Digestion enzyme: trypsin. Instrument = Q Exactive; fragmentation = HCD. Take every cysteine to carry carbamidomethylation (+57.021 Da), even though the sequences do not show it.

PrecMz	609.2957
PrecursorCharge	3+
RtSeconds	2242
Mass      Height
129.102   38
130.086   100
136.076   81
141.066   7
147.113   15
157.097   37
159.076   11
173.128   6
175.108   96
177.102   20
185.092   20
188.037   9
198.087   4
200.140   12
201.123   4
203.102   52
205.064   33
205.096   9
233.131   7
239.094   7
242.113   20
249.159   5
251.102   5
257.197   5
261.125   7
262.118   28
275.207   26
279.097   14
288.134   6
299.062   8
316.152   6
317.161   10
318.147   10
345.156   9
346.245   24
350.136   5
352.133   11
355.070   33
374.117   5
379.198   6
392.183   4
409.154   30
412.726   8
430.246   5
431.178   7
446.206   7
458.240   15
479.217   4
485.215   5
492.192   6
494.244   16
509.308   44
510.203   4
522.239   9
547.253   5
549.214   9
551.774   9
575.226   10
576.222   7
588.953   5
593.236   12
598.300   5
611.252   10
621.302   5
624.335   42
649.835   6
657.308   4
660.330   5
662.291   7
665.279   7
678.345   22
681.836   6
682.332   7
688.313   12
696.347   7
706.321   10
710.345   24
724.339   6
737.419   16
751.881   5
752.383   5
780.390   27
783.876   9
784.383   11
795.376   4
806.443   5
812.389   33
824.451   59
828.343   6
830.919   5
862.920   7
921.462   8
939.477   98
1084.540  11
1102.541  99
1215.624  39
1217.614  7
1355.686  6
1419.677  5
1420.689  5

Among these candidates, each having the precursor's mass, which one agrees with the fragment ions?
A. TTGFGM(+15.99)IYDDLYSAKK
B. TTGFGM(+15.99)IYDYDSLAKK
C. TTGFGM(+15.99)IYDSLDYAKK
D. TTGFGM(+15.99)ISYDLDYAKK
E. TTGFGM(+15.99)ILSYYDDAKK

Answer: C, TTGFGM(+15.99)IYDSLDYAKK. Compare the matched b and y ions: 18 for A, 18 for B, 21 for C, 18 for D and 15 for E.

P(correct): 99%
Interpreted peaks: 129.10: y1-H2O, 130.09: y1-NH3, 136.08: imm Y, 141.07: int TG-H2O, 147.11: y1, 159.08: int TG, 173.13: int SL-CO, 175.11: a2, 177.10: int GF-CO, 185.09: b2-H2O, 200.14: int AK, 201.12: int SL, 203.10: b2, 205.06: int GM(+15.99), 205.10: int GF, 233.13: int M(+15.99)I-CO, 242.11: b3-H2O, 251.10: int YD-CO, 257.20: y2-H2O, 261.13: int M(+15.99)I, 262.12: int GFG, 275.21: y2, 279.10: int YD, 316.15: int DSL, 318.15: int GM(+15.99)I, 346.25: y3, 350.14: int DYA, 352.13: int FGM(+15.99), 392.18: int IYD, 409.15: int GFGM(+15.99), 412.73: y7^2, 431.18: int DSLD, 446.21: b5-H2O, 479.22: int IYDS, 509.31: y4, 547.25: b6-CH4SO, 551.77: y9^2, 593.24: b6-H2O, 611.25: b6, 624.34: y5, 649.84: y11-CH4SO^2, 660.33: b7-CH4SO, 678.35: y12-CH4SO^2, 681.84: y11^2, 682.33: y11^2 13C, 706.32: b7-H2O, 710.35: y12^2, 724.34: b7, 737.42: y6, 751.88: y13-CH4SO^2, 752.38: y13-CH4SO^2 13C, 780.39: y14-CH4SO^2, 783.88: y13^2, 784.38: y13^2 13C, 806.44: y7-H2O, 812.39: y14^2, 824.45: y7, 830.92: y15-CH4SO^2, 862.92: y15^2, 921.46: y8-H2O, 939.48: y8, 1084.54: y9-H2O, 1102.54: y9, 1215.62: y10, 1355.69: y12-CH4SO, 1419.68: y12, 1420.69: y12 13C